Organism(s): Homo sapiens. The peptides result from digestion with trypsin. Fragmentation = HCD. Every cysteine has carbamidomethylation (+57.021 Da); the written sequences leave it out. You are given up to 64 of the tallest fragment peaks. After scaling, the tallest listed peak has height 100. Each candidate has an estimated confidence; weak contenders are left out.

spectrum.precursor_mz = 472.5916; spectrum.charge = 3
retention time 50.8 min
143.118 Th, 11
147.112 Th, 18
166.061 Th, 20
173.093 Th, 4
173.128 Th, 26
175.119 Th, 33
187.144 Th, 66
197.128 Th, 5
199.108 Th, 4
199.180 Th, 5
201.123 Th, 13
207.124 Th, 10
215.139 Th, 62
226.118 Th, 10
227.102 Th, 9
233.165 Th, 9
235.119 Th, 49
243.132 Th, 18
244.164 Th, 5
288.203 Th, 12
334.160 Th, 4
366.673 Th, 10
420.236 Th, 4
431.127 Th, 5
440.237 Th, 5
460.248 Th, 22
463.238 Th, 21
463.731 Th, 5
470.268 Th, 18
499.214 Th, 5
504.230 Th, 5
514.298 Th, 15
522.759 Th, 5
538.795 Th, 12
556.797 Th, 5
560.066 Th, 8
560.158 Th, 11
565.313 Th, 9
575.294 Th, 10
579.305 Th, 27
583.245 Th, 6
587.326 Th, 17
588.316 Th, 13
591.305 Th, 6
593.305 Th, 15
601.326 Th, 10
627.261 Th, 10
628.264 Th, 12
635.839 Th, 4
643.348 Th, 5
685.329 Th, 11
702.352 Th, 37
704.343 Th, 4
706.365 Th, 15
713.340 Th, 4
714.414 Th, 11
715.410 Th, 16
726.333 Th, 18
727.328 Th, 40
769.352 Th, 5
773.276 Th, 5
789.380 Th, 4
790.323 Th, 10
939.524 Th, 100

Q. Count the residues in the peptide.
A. The peptide is 12 residues long.

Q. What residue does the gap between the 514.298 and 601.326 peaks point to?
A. Gap 87.028: serine (S), residue mass 87.032.

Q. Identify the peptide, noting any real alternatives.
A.
* LQ[Deamidated]PHPQLSPEIR [99%]

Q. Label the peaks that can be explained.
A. y1 175.12 | a2 215.14 | b2 243.13 | y2 288.20 | y8++ 470.27 | y4 514.30 | y9++ 538.80 | y10++ 587.33 | y5 601.33 | b6-NH3 685.33 | b6 702.35 | y6 714.41 | y8 939.52

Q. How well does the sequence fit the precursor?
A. Calculated m/z: 472.5929; error: -2.7 ppm.

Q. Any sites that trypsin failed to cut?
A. No.